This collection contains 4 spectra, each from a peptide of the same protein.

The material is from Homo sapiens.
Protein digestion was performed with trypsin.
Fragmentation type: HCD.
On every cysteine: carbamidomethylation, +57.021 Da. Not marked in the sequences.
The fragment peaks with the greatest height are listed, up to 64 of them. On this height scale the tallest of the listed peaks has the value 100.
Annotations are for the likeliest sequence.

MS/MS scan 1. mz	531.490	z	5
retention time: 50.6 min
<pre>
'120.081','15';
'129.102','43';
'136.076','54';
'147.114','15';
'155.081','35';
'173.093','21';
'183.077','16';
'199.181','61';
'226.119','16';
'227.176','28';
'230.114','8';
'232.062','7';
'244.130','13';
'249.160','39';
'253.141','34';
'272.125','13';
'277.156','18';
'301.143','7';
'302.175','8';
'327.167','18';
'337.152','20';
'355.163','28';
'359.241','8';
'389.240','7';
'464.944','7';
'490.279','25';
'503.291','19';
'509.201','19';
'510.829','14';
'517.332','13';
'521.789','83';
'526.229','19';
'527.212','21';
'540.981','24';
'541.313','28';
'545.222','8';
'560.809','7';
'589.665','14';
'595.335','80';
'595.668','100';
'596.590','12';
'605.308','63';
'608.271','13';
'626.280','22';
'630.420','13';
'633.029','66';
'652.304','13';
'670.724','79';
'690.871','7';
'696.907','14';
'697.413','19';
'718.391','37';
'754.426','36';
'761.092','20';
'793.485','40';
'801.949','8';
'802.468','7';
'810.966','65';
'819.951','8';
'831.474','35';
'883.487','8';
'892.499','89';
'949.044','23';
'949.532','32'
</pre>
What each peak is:
| m/z | ion |
|---|---|
| 147.11 | y1 |
| 389.24 | y3 |
| 517.33 | y4 |
| 630.42 | y5 |
| 793.49 | y6 |
| 510.83 | y8++ |
| 696.91 | y11++ |
| 464.94 | y11+++ |
| 754.43 | y12++ |
| 503.29 | y12+++ |
| 810.97 | y13++ |
| 540.98 | y13+++ |
| 892.50 | y14++ |
| 595.34 | y14+++ |
| 949.04 | y15++ |
| 633.03 | y15+++ |
| 670.72 | y16+++ |
| 761.09 | y19+++ |
| 272.13 | b3 |
| 545.22 | b6 |
| 129.10 | y1-H2O |
| 883.49 | y14-H2O++ |
| 183.08 | b2-H2O |
| 355.16 | b4-H2O |
| 527.21 | b6-H2O |
| 626.28 | b7-H2O |
| 173.09 | a2 |
| 244.13 | a3 |
| 199.18 | int(LL-CO) |
| 227.18 | int(LL) |
| 249.16 | int(LY-CO) |
| 277.16 | int(LY) |
| 136.08 | imm(Y) |
| 541.31 | y13+++ isotope |
| 595.67 | y14+++ isotope |
| 697.41 | y11++ isotope |
Leading candidate: EAATN[Deamidated]GVLLYLDKEDKVYLKLEK, probability 0.90

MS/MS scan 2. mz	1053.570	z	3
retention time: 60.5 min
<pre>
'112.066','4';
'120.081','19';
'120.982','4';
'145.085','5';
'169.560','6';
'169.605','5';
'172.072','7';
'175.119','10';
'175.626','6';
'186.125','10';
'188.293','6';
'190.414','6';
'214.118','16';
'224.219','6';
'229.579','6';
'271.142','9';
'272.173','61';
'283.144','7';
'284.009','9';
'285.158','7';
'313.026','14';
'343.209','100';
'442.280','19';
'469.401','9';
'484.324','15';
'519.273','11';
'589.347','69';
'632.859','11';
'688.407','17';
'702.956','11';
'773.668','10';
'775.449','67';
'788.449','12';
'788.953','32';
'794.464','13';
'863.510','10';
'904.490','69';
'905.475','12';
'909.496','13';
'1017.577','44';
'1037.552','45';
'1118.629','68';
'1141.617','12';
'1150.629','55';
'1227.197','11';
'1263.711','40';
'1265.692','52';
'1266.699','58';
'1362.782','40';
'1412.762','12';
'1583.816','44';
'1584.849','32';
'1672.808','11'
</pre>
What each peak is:
| m/z | ion |
|---|---|
| 175.12 | y1 |
| 272.17 | y2 |
| 343.21 | y3 |
| 442.28 | y4 |
| 589.35 | y5 |
| 775.45 | y7 |
| 904.49 | y8 |
| 1017.58 | y9 |
| 1118.63 | y10 |
| 1265.69 | y11 |
| 1412.76 | y12 |
| 1583.82 | y14 |
| 186.13 | b3++ |
| 484.32 | b4 |
| 794.46 | b6 |
| 909.50 | b7 |
| 1037.55 | b8 |
| 519.27 | b8++ |
| 1150.63 | b9 |
| 1263.71 | b10 |
| 1362.78 | b11 |
| 788.45 | b13++ |
| 172.07 | int(GN) |
| 214.12 | int(VN) |
| 271.14 | int(NVG) |
| 120.08 | imm(F) |
| 1266.70 | y11 isotope |
Leading candidate: TRIIYFDQILVNVGNFFTLESVFVAPR, probability 0.99

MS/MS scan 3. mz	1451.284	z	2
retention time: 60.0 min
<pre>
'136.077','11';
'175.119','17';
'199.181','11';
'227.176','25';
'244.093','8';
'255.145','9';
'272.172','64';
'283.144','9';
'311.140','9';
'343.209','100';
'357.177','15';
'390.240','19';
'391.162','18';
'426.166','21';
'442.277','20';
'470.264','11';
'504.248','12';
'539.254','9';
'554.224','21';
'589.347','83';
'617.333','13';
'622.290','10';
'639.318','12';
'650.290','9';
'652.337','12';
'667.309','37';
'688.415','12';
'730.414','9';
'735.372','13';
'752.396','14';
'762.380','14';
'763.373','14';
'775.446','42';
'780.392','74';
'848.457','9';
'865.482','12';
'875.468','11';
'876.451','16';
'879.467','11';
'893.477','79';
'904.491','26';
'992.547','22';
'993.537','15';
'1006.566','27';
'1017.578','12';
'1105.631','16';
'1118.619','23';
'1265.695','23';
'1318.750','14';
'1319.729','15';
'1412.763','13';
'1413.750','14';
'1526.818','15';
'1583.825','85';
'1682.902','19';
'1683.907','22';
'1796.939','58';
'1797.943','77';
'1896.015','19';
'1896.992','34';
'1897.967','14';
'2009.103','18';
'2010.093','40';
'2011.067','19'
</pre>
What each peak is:
| m/z | ion |
|---|---|
| 175.12 | y1 |
| 272.17 | y2 |
| 343.21 | y3 |
| 442.28 | y4 |
| 589.35 | y5 |
| 688.42 | y6 |
| 775.45 | y7 |
| 904.49 | y8 |
| 1017.58 | y9 |
| 1118.62 | y10 |
| 1265.70 | y11 |
| 1412.76 | y12 |
| 1526.82 | y13 |
| 1583.83 | y14 |
| 1682.90 | y15 |
| 1796.94 | y16 |
| 1896.02 | y17 |
| 2009.10 | y18 |
| 227.18 | b2 |
| 390.24 | b3 |
| 652.34 | b5 |
| 780.39 | b6 |
| 893.48 | b7 |
| 1006.57 | b8 |
| 1105.63 | b9 |
| 1318.75 | b11 |
| 255.15 | y2-NH3 |
| 762.38 | b6-H2O |
| 763.37 | b6-NH3 |
| 875.47 | b7-H2O |
| 876.45 | b7-NH3 |
| 199.18 | a2 |
| 752.40 | a6 |
| 865.48 | a7 |
| 244.09 | int(DQ) |
| 283.14 | int(YF-CO) |
| 311.14 | int(YF) |
| 357.18 | int(DQI) |
| 391.16 | int(FDQ) |
| 426.17 | int(YFD) |
| 470.26 | int(DQIL) |
| 504.25 | int(FDQI) |
| 539.25 | int(IYFD) |
| 554.22 | int(YFDQ) |
| 136.08 | imm(Y) |
| 1683.91 | y15 isotope |
| 1797.94 | y16 isotope |
| 2010.09 | y18 isotope |
Leading candidate: IIYFDQILVNVGNFFTLESVFVAPR, probability 0.99

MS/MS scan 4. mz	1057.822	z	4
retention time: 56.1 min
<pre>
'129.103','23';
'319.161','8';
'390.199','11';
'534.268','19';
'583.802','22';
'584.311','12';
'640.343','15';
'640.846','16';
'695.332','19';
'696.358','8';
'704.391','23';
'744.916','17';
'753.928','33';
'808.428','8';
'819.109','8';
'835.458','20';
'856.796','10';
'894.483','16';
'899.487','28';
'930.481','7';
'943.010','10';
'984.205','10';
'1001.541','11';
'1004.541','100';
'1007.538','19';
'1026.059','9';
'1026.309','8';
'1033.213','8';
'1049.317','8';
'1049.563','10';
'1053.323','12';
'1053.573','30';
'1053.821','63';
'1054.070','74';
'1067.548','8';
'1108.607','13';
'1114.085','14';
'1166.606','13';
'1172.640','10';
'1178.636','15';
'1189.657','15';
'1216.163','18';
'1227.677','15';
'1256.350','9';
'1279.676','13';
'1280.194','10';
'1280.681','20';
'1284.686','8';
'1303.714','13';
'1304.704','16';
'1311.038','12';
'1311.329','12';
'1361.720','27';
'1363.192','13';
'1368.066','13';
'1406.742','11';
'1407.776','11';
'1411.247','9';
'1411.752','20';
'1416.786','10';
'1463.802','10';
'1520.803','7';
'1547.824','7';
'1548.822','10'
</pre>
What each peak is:
| m/z | ion |
|---|---|
| 319.16 | y3 |
| 390.20 | y4 |
| 695.33 | y7 |
| 808.43 | y8 |
| 1004.54 | y10 |
| 1189.66 | y12 |
| 1303.71 | y13 |
| 1416.79 | y14 |
| 1547.82 | y15 |
| 1001.54 | y19++ |
| 1108.61 | y21++ |
| 1172.64 | y22++ |
| 1216.16 | y23++ |
| 1280.19 | y24++ |
| 1361.72 | y25++ |
| 1411.25 | y26++ |
| 1256.35 | y34+++ |
| 696.36 | b6 |
| 930.48 | b8 |
| 1067.55 | b9 |
| 534.27 | b9++ |
| 1166.61 | b10 |
| 583.80 | b10++ |
| 1279.68 | b11 |
| 640.34 | b11++ |
| 1407.78 | b12 |
| 704.39 | b12++ |
| 753.93 | b13++ |
| 835.46 | b14++ |
| 899.49 | b15++ |
| 943.01 | b16++ |
| 1114.09 | b19++ |
| 1227.68 | b21++ |
| 1284.69 | b22++ |
| 856.80 | b22+++ |
| 894.48 | b23+++ |
| 1406.74 | b24++ |
| 1548.82 | b27++ |
| 1178.64 | b31+++ |
| 129.10 | y1-H2O |
| 1049.56 | y20-NH3++ |
| 744.92 | b13-H2O++ |
| 1053.32 | precursor-H2O++++ |
| 1053.57 | precursor-NH3++++ |
| 640.85 | b11++ isotope |
| 1053.82 | precursor-NH3++++ isotope |
| 1054.07 | precursor-NH3++++ 2nd isotope |
| 1411.75 | y26++ isotope |
Leading candidate: KGIYSFSFHVIKVYQSQTIQVNLMLNGKPVISAFAGDK, probability 0.99

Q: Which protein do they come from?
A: Cerebellin-4 (CBLN4, Q9NTU7).

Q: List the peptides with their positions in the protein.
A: TRIIYFDQILVNVGNFFTLESVFVAPR (90-116), IIYFDQILVNVGNFFTLESVFVAPR (92-116), KGIYSFSFHVIKVYQSQTIQVNLMLNGKPVISAFAGDK (117-154), EAATNGVLLYLDKEDKVYLKLEK (159-181).

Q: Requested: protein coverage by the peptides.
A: Coverage: 88 of 201 residues, 44%.